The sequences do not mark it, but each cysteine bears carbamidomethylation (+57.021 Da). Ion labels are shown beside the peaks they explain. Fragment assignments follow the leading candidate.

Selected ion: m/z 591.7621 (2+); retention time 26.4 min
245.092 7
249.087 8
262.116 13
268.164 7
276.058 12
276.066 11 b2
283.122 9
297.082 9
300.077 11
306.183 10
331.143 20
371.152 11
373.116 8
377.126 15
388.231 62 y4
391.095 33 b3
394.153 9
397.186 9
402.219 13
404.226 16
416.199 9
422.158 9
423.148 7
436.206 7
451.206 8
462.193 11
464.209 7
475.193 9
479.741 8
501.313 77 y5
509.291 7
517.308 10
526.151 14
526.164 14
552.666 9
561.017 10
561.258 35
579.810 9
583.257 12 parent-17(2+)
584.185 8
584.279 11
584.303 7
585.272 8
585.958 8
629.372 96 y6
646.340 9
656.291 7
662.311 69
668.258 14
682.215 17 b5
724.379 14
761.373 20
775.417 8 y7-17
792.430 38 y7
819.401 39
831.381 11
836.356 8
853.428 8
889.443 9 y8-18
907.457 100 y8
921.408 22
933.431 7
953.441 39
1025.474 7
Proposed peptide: DCDYQLGVGR [0.99]
Formula: C48H75N15O18S | Monoisotopic mass: 1181.5135 Da | Intensity explained: 40% | Cleavages seen: 5 of 9 | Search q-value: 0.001 | Protein match: Uncharacterized protein (CCNA_03789, A0A0H3CG11) | Location: 88-97 | Organism: Caulobacter vibrioides

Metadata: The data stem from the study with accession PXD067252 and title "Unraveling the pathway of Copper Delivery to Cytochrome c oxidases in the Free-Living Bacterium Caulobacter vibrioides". The sample originates from Caulobacter vibrioides NA1000. Recorded for this sample: strain: NA1000; material: whole cells. The peptides result from digestion with trypsin. Analysis was carried out on timsTOF Pro.